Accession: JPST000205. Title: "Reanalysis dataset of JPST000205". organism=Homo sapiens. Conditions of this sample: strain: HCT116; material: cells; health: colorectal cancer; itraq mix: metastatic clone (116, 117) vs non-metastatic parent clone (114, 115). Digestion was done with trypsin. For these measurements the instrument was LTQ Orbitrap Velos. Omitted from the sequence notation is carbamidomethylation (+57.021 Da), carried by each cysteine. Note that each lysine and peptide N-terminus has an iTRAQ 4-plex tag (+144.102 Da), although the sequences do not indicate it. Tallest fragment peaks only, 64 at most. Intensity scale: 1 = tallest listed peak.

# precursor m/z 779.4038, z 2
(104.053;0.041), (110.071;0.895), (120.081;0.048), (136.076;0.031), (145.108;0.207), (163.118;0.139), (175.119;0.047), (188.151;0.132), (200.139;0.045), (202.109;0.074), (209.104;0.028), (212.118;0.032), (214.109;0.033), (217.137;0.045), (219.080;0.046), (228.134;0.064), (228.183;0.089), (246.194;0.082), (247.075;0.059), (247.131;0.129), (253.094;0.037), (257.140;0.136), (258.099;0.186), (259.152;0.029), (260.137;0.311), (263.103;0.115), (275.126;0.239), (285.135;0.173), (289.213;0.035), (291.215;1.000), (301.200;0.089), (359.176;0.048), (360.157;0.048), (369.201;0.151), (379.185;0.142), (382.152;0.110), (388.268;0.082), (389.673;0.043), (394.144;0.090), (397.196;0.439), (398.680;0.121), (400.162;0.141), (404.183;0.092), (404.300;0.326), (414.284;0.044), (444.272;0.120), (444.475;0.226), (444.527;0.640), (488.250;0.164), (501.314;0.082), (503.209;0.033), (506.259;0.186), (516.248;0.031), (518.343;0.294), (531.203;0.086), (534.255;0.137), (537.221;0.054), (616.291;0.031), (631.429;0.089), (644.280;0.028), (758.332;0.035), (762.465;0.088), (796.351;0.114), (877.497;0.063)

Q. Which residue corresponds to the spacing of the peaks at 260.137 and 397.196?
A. Measured gap 137.059 versus residue mass 137.059: a match to histidine (H).

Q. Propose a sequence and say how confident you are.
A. DHHFDMINIK
Confidence: 0.99

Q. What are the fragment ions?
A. 104.053 (imm(M)) | 110.071 (imm(H)) | 120.081 (imm(F)) | 145.108 (cleaved tag) | 200.139 (int IN-28) | 219.080 (int DM-28) | 228.134 (int IN) | 247.075 (int DM) | 247.131 (int HH-28) | 257.140 (int HF-28) | 260.137 (b1) | 263.103 (int FD) | 275.126 (int HH) | 285.135 (int HF) | 291.215 (y1) | 359.176 (int MIN) | 360.157 (int DMI) | 369.201 (a2) | 379.185 (b2-18) | 389.673 (b5-18^2) | 394.144 (int FDM) | 397.196 (b2) | 398.680 (b5^2) | 400.162 (int HFD) | 404.300 (y2) | 501.314 (y3-17) | 506.259 (a3) | 516.248 (b3-18) | 518.343 (y3) | 531.203 (int HFDM) | 534.255 (b3) | 537.221 (int HHFD) | 631.429 (y4) | 762.465 (y5) | 796.351 (b5) | 877.497 (y6)

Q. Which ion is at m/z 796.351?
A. The ion at m/z 796.351 is b5, corresponding to the first 5 residues (DHHFD), charge 1+.